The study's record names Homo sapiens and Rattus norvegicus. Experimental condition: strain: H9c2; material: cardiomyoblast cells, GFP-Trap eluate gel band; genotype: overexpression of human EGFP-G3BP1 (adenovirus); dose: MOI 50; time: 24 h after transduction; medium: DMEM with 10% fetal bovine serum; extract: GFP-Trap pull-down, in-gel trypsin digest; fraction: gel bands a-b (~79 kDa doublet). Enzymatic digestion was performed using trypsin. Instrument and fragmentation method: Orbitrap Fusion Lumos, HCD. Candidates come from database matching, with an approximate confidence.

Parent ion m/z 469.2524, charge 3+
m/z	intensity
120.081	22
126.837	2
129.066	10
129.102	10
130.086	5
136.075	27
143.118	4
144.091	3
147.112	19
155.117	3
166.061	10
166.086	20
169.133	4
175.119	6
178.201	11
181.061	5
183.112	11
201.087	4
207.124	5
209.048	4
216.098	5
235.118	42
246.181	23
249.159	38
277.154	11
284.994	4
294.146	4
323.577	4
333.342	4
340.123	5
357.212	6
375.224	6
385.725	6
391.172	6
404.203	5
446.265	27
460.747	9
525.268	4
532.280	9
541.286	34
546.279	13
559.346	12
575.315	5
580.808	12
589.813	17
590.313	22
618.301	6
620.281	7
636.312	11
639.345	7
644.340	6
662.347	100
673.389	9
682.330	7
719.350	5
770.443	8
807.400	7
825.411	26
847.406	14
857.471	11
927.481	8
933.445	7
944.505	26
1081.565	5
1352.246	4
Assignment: GAVPHSSPNLAEVK 99%
Chemical formula: C61H100N18O20
Theoretical neutral mass: 1404.7361 Da
Mass error: -0.5 ppm
Matched intensity: 42%
Backbone bonds with an ion: 12 of 13
Source protein: Protein deacetylase HDAC6 (Hdac6, A0A8I6GM68)
Observed mass: 1404.735 Da
Residues the ladder does not order: G1-A2
Peak assignments: b2+ 129.066 | y1-H2O+ 129.102 | y1-NH3+ 130.086 | y1+ 147.112 | y2+ 246.181 | y3-H2O+ 357.212 | y3+ 375.224 | y7++ 385.725 | y4+ 446.265 | int(PNLAE) 525.268 | y10-H2O++ 532.280 | y10++ 541.286 | y5+ 559.346 | y11-H2O++ 580.808 | y11++ 589.813 | y11++ iso1 590.313 | b7-H2O+ 618.301 | int(PHSSPN) 620.281 | b7+ 636.312 | y12++ 639.345 | y6+ 673.389 | y7+ 770.443 | b9+ 847.406 | y8+ 857.471 | y9-NH3+ 927.481 | y9+ 944.505 | y10+ 1081.565